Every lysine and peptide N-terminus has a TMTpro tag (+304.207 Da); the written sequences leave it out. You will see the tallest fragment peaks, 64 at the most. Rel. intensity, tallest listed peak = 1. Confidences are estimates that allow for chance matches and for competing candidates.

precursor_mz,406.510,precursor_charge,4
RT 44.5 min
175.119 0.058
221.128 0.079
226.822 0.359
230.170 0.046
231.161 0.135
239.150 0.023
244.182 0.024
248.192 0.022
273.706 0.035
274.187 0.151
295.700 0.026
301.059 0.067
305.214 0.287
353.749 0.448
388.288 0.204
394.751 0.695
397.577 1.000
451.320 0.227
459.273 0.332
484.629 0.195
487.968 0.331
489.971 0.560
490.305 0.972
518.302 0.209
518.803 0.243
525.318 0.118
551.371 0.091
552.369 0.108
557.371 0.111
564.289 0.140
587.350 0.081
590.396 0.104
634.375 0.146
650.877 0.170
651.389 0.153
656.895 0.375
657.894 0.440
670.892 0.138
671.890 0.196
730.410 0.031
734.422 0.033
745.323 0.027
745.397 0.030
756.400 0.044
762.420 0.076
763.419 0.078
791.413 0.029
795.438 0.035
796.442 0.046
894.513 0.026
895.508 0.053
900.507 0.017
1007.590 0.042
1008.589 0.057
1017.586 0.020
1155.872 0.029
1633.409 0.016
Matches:
#1 RIVDEVRK | 98%
PTMs: only the fixed ones | Elemental formula: C59[13C]14H129N17[15N]4O19 | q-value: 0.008 | Neutral mass: 1622.011 Da | Stretches of unproven order: V3-D4, V6-R7
Marked peaks: 451.32 -> y1, 353.75 -> y3++, 525.32 -> y6++, 231.16 -> b1++, 394.75 -> b4++, 459.27 -> b5++, 590.40 -> y2-NH3, 295.70 -> y2-NH3++, 557.37 -> b2-NH3, 900.51 -> b5-NH3, 305.21 -> intact tag

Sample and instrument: Peptides were produced with trypsin as the protease. Mass spectrometer used: Orbitrap Fusion Lumos.